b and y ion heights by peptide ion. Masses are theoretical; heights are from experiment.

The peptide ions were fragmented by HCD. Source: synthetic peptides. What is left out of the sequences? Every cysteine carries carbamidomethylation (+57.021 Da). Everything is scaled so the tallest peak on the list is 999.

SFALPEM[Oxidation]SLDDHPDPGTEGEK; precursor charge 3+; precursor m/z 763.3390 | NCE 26
```
147.113  9 (y1);
235.108  184 (b2);
306.145  447 (b3);
333.177  10 (y3);
419.229  59 (b4);
465.214  9 (y9(2+));
591.257  18 (y11(2+));
648.771  6 (y12(2+));
717.341  186 (y7);
748.829  20 (y14(2+));
822.346  47 (y15(2+));
886.868  32 (y16(2+));
929.421  64 (y9);
935.394  999 (y17(2+));
991.936  111 (y18(2+));
1027.455  148 (y19(2+));
1066.480  25 (y10);
1181.507  22 (y11);
1296.534  7 (y12)
```

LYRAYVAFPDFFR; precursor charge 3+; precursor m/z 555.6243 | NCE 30
```
175.119  54 (y1);
217.132  16 (b3(2+));
322.187  22 (y2);
334.182  20 (b5(2+));
341.171  516 (y5(2+));
383.716  10 (b6(2+));
414.706  61 (y6(2+));
419.235  4 (b7(2+));
433.256  14 (b3);
469.256  253 (y3);
504.293  15 (b4);
584.283  228 (y4);
667.356  84 (b5);
681.336  999 (y5);
694.859  4 (y11(2+));
766.425  140 (b6);
776.391  6 (y12(2+));
828.404  105 (y6);
837.462  558 (b7);
899.441  65 (y7);
984.530  188 (b8)
```

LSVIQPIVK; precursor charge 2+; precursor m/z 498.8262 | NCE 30
```
147.113  321 (y1);
201.123  695 (b2);
246.181  122 (y2);
300.192  131 (b3);
349.234  116 (y6(2+));
398.768  55 (y7(2+));
413.276  39 (b4);
456.318  899 (y4);
584.377  431 (y5);
697.461  999 (y6);
796.529  857 (y7);
883.561  840 (y8)
```

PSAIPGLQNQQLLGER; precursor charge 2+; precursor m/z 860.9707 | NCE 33
```
175.119  78 (y1);
185.092  105 (b2);
256.129  629 (b3);
304.162  15 (y2);
361.183  53 (y3);
369.213  132 (b4);
466.266  17 (b5);
474.267  41 (y4);
523.287  17 (b6);
587.351  32 (y5);
676.868  376 (y12(2+));
715.410  40 (y6);
733.410  31 (y13(2+));
843.468  43 (y7);
957.511  75 (y8);
1085.570  66 (y9);
1198.654  37 (y10);
1255.675  67 (y11);
1352.728  999 (y12);
1465.812  18 (y13)
```

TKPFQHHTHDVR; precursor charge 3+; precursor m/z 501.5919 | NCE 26
```
230.150  128 (b2);
274.187  230 (y2);
588.786  31 (y9(2+));
615.294  32 (b10(2+));
637.313  999 (y10(2+));
764.380  35 (y6);
901.439  28 (y7)
```

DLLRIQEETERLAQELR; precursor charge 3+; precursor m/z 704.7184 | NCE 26
```
175.119  610 (y1);
229.118  561 (b2);
288.203  661 (y2);
342.202  199 (b3);
443.267  189 (y7(2+));
558.312  306 (y9(2+));
622.833  176 (y10(2+));
692.365  173 (b11(2+));
848.455  423 (b14(2+));
868.489  210 (b7);
912.976  999 (b15(2+));
942.518  227 (y15(2+))
```

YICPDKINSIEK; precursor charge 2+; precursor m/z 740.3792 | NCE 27
```
147.113  70 (y1);
276.155  87 (y2);
277.155  175 (b2);
437.185  306 (b3);
476.271  10 (y4);
522.290  49 (y9(2+));
546.263  12 (b9(2+));
590.314  38 (y5);
602.306  999 (y10(2+));
602.805  396 (b10(2+));
658.848  95 (y11(2+));
703.398  32 (y6);
831.493  70 (y7);
890.444  24 (b7);
946.520  26 (y8);
1043.573  651 (y9);
1091.519  15 (b9);
1203.604  288 (y10);
1204.603  172 (b10);
1333.646  52 (b11)
```

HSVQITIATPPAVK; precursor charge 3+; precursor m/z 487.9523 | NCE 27
```
147.113  43 (y1);
225.098  53 (b2);
226.616  59 (b4(2+));
246.181  21 (y2);
256.166  159 (y5(2+));
306.689  58 (y6(2+));
324.167  69 (b3);
333.682  323 (b6(2+));
414.271  136 (y4);
425.743  23 (b8(2+));
452.225  330 (b4);
476.267  93 (b9(2+));
511.324  999 (y5);
565.309  323 (b5);
612.372  618 (y6);
666.357  298 (b6);
683.409  775 (y7);
779.441  129 (b7);
796.493  319 (y8);
850.478  76 (b8);
897.540  90 (y9)
```

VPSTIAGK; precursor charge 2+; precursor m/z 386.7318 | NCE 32
```
147.113  99 (y1);
197.128  65 (b2);
204.134  182 (y2);
275.171  297 (y3);
284.160  71 (b3);
337.198  999 (y7(2+));
388.255  128 (y4);
489.303  271 (y5);
576.335  755 (y6);
673.388  402 (y7)
```

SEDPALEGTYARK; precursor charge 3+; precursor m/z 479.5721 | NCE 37
```
147.113  991 (y1);
217.082  999 (b2);
332.109  169 (b3);
374.251  210 (y3);
469.259  146 (y8(2+));
500.199  218 (b5);
537.314  326 (y4);
553.304  278 (y10(2+));
695.383  989 (y6);
824.426  934 (y7);
937.510  612 (y8);
1008.547  266 (y9)
```

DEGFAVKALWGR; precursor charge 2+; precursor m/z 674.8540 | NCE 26
```
175.119  92 (y1);
232.140  135 (y2);
245.077  210 (b2);
302.098  435 (b3);
418.220  173 (y3);
449.167  238 (b4);
450.774  192 (y8(2+));
520.204  342 (b5);
524.309  245 (y9(2+));
531.304  219 (y4);
552.819  999 (y10(2+));
602.341  590 (y5);
617.341  990 (y11(2+));
619.272  232 (b6);
730.436  963 (y6);
747.367  35 (b7);
818.404  123 (b8);
829.504  476 (y7);
900.541  625 (y8);
931.488  133 (b9);
1104.631  175 (y10);
1117.568  79 (b10)
```

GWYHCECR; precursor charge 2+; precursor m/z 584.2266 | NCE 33
```
175.119  233 (y1);
244.108  742 (b2);
335.150  262 (y2);
381.145  999 (y5(2+));
407.171  31 (b3);
462.676  922 (y6(2+));
464.192  136 (y3);
544.230  70 (b4);
555.716  111 (y7(2+));
624.223  943 (y4);
761.282  892 (y5);
833.304  48 (b6);
924.345  542 (y6)
```

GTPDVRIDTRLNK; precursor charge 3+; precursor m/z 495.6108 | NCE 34
```
131.081  268 (y2(2+));
147.113  63 (y1);
159.076  171 (b2);
261.156  8 (y2);
316.198  406 (y5(2+));
374.240  6 (y3);
508.304  19 (y8(2+));
557.838  962 (y9(2+));
615.352  286 (y10(2+));
631.389  140 (y5);
663.878  999 (y11(2+));
746.416  13 (y6);
854.437  34 (b8);
859.500  20 (y7)
```